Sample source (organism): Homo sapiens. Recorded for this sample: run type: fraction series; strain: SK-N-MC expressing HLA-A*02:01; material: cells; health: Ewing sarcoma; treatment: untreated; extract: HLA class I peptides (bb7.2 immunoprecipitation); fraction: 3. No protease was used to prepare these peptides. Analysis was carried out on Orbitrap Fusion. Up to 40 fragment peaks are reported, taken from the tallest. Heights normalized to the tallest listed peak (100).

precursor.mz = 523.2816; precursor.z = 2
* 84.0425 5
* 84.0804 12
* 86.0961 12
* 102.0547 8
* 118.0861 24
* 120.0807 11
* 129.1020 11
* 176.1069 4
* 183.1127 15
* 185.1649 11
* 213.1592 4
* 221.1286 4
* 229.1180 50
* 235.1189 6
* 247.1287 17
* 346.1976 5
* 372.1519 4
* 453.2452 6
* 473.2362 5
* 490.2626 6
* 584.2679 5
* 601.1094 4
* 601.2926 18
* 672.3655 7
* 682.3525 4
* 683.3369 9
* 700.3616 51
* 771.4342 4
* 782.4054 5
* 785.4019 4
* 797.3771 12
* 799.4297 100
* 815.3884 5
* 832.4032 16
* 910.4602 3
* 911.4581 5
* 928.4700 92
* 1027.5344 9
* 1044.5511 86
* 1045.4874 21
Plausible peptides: {"KTNEQVVEV": "99%"}
Mods: none
Formula: C44H76N12O17
Calculated mass: 1044.5451 Da
Precursor mass error: +3.4 ppm
Share of listed intensity explained: 62%
Cleavages seen: 5 of 8
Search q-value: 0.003
Source protein: Natural resistance-associated macrophage protein 2 (SLC11A2, P49281)
Residues: 325-333
Organism: Homo sapiens
Neutral mass: 1044.549 Da
Matched peaks:
b7	799.43
b8	928.47
b6	700.36
y2-H2O	229.12
y1	118.09
b5	601.29
y2	247.13
imm(K-NH3)	84.08
b6-NH3	683.34
imm(E)	102.05
a6	672.37
b5-NH3	584.27
b4	473.24
y3	346.20
b7-NH3	782.41
NEQ internal	372.15
b6-H2O	682.35
a7	771.43
b8-H2O	910.46